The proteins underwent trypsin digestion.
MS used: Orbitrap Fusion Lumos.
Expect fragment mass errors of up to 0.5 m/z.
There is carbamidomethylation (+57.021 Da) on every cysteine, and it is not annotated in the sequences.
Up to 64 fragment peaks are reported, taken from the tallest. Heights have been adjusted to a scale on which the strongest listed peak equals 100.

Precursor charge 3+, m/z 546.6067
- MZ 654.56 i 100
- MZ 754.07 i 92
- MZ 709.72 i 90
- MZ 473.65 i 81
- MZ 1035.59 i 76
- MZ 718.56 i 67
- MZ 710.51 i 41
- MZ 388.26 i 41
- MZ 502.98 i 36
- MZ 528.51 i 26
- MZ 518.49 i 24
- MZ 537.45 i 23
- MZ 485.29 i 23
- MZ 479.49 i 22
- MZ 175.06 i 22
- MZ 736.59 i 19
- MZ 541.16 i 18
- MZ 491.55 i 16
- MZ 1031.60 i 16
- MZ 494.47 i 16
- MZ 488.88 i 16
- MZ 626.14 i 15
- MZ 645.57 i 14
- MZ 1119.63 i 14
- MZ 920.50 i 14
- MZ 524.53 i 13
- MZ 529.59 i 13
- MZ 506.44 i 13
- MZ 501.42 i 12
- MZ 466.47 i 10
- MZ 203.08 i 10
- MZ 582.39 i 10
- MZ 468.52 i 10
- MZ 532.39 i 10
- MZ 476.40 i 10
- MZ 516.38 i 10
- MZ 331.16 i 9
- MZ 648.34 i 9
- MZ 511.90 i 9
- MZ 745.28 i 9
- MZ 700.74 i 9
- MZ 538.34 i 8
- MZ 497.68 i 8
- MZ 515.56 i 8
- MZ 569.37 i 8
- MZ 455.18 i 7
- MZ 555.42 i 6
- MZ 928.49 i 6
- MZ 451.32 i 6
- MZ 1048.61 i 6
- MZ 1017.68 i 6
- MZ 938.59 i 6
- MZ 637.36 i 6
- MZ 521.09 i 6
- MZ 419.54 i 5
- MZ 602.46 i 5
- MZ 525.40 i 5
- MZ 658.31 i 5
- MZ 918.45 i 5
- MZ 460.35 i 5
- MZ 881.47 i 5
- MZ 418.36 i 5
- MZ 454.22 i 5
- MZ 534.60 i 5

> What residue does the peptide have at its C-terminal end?
K = lysine.

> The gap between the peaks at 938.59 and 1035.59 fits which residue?
They sit 97.00 apart, and that matches proline (P) (residue mass 97.05).

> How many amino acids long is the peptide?
The peptide is 17 residues long.

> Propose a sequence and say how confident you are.
MAQGSKPGEGGHLPGSK (prob. 99%)

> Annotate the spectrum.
{"y14^2": 654.56, "y16^2": 754.07, "y11": 1035.59, "y15^2": 718.56, "y4 or b4": 388.26, "y16^3": 502.98, "y11^2": 518.49, "y15^3": 479.49, "a2": 175.06, "y13^2 or b13^2": 626.14, "y14-H2O^2": 645.57, "b12-H2O": 1119.63, "y5": 501.42, "b2": 203.08, "y12^2": 582.39, "b3": 331.16, "b12^2": 569.37, "y10": 938.59, "y9": 881.47}

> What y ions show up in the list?
y5, y9, y10, y11, y12, y14, y15 and y16.

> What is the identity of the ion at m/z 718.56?
The signal at m/z 718.56 corresponds to y15^2, namely the last 15 residues (QGSKPGEGGHLPGSK), charge 2+.

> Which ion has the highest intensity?
m/z 654.56 corresponds to y14^2, i.e. the last 14 residues (GSKPGEGGHLPGSK), charge 2+.